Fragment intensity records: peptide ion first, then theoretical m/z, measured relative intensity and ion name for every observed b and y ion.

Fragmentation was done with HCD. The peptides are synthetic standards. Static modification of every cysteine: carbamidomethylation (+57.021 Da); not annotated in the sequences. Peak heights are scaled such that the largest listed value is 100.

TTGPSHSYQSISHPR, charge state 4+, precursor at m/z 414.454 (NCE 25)
203.103 16 b2
205.119 2 y3^2+
248.635 7 y4^2+
272.172 16 y2
305.177 2 y5^2+
348.693 3 y6^2+
404.535 3 y10^3+
409.231 10 y3
412.722 2 y7^2+
433.546 4 y11^3+
465.897 19 y12^3+
484.904 100 y13^3+
494.254 3 y8^2+
496.263 50 y4
518.587 33 y14^3+
537.770 7 y9^2+
606.299 5 y10^2+
609.347 8 y5
649.815 7 y11^2+
696.379 17 y6
698.342 4 y12^2+
726.853 2 y13^2+
824.437 2 y7

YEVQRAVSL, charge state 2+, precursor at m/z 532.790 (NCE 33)
132.102 28 y1
219.134 61 y2
293.113 71 b2
338.674 10 b5^2+
374.193 9 b6^2+
386.737 1 y7^2+
392.182 4 b3
545.341 15 y5
673.399 38 y6
676.341 11 b5
747.378 23 b6
772.468 100 y7
846.447 23 b7
901.510 31 y8
933.479 7 b8

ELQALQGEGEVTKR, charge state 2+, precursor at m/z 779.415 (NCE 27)
175.119 9 y1
371.193 28 b3
404.262 9 y3
442.230 39 b4
503.330 7 y4
555.314 20 b5
594.323 17 y11^2+
658.352 49 y12^2+
689.394 36 y6
714.894 15 y13^2+
818.437 8 y7
875.458 100 y8
1003.517 99 y9
1116.601 46 y10
1187.638 46 y11
1315.696 8 y12

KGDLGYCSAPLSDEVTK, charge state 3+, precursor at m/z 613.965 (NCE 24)
147.113 2 y1
248.160 1 y2
317.663 4 b6^2+
397.679 5 b7^2+
441.195 5 b8^2+
444.737 100 y8^2+
471.256 7 b5
476.271 2 y4
476.713 5 b9^2+
480.256 4 y9^2+
525.240 3 b10^2+
581.782 1 b11^2+
591.298 4 y5
634.320 10 b6
678.330 22 y6
791.415 11 y7
794.350 6 b7
881.382 19 b8
888.467 99 y8
952.419 42 b9
959.504 3 y9
1046.536 3 y10

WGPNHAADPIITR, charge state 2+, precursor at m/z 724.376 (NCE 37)
175.119 10 y1
244.108 2 b2
276.167 3 y2
389.251 3 y3
497.277 6 y9^2+
592.263 3 b5
599.388 100 y5
602.825 2 y11^2+
631.336 6 y12^2+
663.300 5 b6
714.414 5 y6
734.337 2 b7
785.452 13 y7
849.364 5 b8
856.489 20 y8
993.548 8 y9
1107.591 3 y10